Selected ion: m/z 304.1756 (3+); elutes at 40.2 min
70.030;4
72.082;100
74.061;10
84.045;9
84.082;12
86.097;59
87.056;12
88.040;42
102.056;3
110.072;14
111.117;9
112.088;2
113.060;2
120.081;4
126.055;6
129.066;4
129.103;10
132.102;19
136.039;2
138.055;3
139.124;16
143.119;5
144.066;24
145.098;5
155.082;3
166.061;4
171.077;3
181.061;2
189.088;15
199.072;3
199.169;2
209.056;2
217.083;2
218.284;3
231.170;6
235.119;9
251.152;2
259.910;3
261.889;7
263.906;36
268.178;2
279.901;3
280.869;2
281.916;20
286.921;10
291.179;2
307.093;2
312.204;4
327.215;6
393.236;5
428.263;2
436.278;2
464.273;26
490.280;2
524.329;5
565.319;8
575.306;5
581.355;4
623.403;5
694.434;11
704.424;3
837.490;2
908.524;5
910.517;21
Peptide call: DTAVRHVL
Confidence: 98%
Modifications: none
Monoisotopic mass: 909.5032 Da
Mass error: +1.9 ppm
Cleavages seen: 5 of 7
Protein match: Small ribosomal subunit protein uS3 (RPS3, P23396)
Annotation:
70.030;4 "?"
72.082;100 "immonium V"
74.061;10 "immonium T"
84.045;9 "?"
84.082;12 "?"
86.097;59 "immonium L/I"
87.056;12 "?"
88.040;42 "a1"
102.056;3 "?"
110.072;14 "immonium H"
111.117;9 "?"
112.088;2 "immonium R-NH3"
113.060;2 "?"
120.081;4 "?"
126.055;6 "?"
129.066;4 "?"
129.103;10 "?"
132.102;19 "y1"
136.039;2 "?"
138.055;3 "?"
139.124;16 "?"
143.119;5 "?"
144.066;24 "?"
145.098;5 "?"
155.082;3 "?"
166.061;4 "?"
171.077;3 "?"
181.061;2 "?"
189.088;15 "a2"
199.072;3 "b2-H2O"
199.169;2 "?"
209.056;2 "?"
217.083;2 "b2"
218.284;3 "?"
231.170;6 "y2"
235.119;9 "?"
251.152;2 "?"
259.910;3 "?"
261.889;7 "?"
263.906;36 "?"
268.178;2 "?"
279.901;3 "?"
280.869;2 "?"
281.916;20 "?"
286.921;10 "?"
291.179;2 "?"
307.093;2 "?"
312.204;4 "y5++"
327.215;6 "internal AVR"
393.236;5 "internal VRH"
428.263;2 "internal TAVR"
436.278;2 "?"
464.273;26 "internal AVRH"
490.280;2 "?"
524.329;5 "y4"
565.319;8 "?"
575.306;5 "?"
581.355;4 "?"
623.403;5 "y5"
694.434;11 "y6"
704.424;3 "?"
837.490;2 "?"
908.524;5 "?"
910.517;21 "precursor"

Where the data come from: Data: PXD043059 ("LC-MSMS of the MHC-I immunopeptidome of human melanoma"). Taxon: Homo sapiens. Recorded for this sample: extract: MHC class I immunoprecipitated peptides. A protease was not used on the sample before the peptides were measured. Data acquired on orbitrap.